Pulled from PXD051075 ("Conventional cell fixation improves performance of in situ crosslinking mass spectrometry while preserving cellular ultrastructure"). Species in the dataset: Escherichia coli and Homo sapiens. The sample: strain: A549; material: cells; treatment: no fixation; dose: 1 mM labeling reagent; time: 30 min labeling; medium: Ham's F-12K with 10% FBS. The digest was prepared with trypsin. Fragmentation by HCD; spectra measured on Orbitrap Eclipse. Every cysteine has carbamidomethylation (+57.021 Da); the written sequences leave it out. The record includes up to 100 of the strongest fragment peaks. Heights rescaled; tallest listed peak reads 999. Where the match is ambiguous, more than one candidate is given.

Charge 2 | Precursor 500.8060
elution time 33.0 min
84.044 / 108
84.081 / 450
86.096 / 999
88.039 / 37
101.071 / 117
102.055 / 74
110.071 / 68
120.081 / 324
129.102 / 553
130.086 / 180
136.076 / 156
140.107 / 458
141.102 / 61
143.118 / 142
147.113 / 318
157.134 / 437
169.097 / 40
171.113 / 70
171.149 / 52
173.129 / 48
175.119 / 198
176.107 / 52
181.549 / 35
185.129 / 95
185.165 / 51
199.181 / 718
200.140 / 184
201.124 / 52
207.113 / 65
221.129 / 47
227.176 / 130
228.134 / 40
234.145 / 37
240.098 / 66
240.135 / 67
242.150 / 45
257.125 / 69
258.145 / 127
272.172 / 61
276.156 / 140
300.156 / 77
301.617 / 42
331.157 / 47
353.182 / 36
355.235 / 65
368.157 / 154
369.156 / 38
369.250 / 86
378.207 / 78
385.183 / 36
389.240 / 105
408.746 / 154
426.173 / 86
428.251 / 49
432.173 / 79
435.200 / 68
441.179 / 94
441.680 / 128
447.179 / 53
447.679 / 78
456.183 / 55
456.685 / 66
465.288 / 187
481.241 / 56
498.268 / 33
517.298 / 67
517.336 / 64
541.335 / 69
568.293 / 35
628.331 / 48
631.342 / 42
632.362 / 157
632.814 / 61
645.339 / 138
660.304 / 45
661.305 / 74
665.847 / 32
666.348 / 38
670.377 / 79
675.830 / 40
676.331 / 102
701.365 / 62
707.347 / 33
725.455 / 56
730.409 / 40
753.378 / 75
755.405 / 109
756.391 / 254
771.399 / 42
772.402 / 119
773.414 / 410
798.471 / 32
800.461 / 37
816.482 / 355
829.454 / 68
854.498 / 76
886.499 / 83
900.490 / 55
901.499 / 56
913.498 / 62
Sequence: ALDKIAIEK
Est. probability: 0.70
Competing matches: ALDKIAEIK [0.05]
Precursor neutral mass: 999.597 Da
Peak annotations, taking the likeliest candidate:
- Imm-E-H2O, 84.044
- Imm-K-NH3, 84.081
- Imm-L/I, 86.096
- Imm-D, 88.039
- Imm-E, 102.055
- y1-H2O, 129.102
- y1-NH3, 130.086
- y1, 147.113
- a2, 157.134
- b2, 185.129
- y2-H2O, 258.145
- y2, 276.156
- b3, 300.156
- y3, 389.240
- y7²⁺, 408.746
- b4, 428.251
- y8²⁺, 465.288
- b5, 541.335
- b7, 725.455
- y7-H2O, 798.471
- y7, 816.482
- b8, 854.498
Another precursor seems to contribute: LIQQQLEK (2+), giving b2 227.176, b3 355.235, y4 517.298, y6 773.414, y7 886.499